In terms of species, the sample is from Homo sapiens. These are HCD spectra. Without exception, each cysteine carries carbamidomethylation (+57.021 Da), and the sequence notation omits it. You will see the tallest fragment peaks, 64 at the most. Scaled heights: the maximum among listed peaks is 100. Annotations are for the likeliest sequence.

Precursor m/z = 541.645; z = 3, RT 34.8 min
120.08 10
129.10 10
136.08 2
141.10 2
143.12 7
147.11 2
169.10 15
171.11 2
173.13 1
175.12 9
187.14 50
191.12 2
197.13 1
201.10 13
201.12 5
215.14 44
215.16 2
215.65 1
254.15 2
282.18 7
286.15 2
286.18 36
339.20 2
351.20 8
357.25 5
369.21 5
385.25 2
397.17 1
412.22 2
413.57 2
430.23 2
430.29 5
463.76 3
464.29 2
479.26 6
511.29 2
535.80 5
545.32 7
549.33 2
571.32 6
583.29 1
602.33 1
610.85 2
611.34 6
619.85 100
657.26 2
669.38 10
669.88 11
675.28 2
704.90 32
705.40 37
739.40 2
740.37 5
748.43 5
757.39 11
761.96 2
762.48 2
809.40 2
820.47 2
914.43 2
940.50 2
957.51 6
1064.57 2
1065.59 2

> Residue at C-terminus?
Arginine, R.

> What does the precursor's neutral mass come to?
1621.913 Da, the result of (m/z minus 1.00728) times 3.

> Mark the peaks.
175.12 = y1; 430.29 = y3; 215.65 = y3++; 545.32 = y4; 757.39 = y6; 957.51 = y8; 479.26 = y8++; 535.80 = y9++; 571.32 = y10++; 619.85 = y11++; 669.38 = y12++; 704.90 = y13++; 215.14 = b2; 286.18 = b3; 385.25 = b4; 740.37 = y6-NH3; 610.85 = y11-H2O++; 611.34 = y11-NH3++; 197.13 = b2-H2O; 464.29 = b5-H2O; 187.14 = a2; 357.25 = a4; 141.10 = int PA-CO; 143.12 = int AV-CO; 169.10 = int PA; 171.11 = int AV; 173.13 = int IS-CO; 201.12 = int IS; 282.18 = int PAI; 339.20 = int AVPA; 369.21 = int PAIS; 583.29 = int PDDVR; 669.88 = y12++ isotope; 705.40 = y13++ isotope

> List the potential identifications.
TLAVPAISLPDDVRR (99%)

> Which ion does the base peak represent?
m/z 619.85: y11++, the last 11 residues (PAISLPDDVRR), charge 2+.

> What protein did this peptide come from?
DNA (cytosine-5)-methyltransferase 1 (DNMT1, P26358), residues 12 to 26.

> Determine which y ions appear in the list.
y1, y3, y4, y6, y8, y9, y10, y11, y12 and y13.

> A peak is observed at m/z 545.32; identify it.
Ion: y4. m/z: 545.32. Corresponds to the last 4 residues (DVRR), charge 1+.